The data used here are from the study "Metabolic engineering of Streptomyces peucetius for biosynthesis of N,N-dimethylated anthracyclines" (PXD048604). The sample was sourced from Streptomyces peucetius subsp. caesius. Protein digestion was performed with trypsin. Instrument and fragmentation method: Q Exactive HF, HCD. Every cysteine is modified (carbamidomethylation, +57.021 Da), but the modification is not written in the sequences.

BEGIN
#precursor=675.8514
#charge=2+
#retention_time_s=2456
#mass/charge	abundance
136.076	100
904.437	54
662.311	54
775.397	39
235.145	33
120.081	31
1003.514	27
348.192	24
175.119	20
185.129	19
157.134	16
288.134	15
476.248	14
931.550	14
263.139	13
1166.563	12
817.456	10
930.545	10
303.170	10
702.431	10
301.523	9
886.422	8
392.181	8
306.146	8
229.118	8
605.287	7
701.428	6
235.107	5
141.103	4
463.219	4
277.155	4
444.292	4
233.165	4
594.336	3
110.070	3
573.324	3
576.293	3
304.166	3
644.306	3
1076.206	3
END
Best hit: LAYVEIGEATER
Certainty: very high, 99%
Molecular formula: C59H95N15O21; Calculated mass: 1349.6827 Da; Precursor mass error: +4.1 ppm; Bonds covered: 9 of 11; Measured neutral mass: 1349.688 Da; Residues the ladder does not order: L1-A2, A9-T10
Assigned peaks:
136.076	imm(Y)
157.134	a(2)
175.119	y(1)
185.129	b(2)
229.118	int(VE)
235.107	int(AY)
235.145	int(YV-CO)
263.139	int(YV)
304.166	y(2)
348.192	b(3)
392.181	int(YVE)
463.219	int(AYVE)
476.248	y(4)
576.293	b(5)
605.287	y(5)
644.306	y(6)-H2O
662.311	y(6)
775.397	y(7)
886.422	y(8)-H2O
904.437	y(8)
1003.514	y(9)
1166.563	y(10)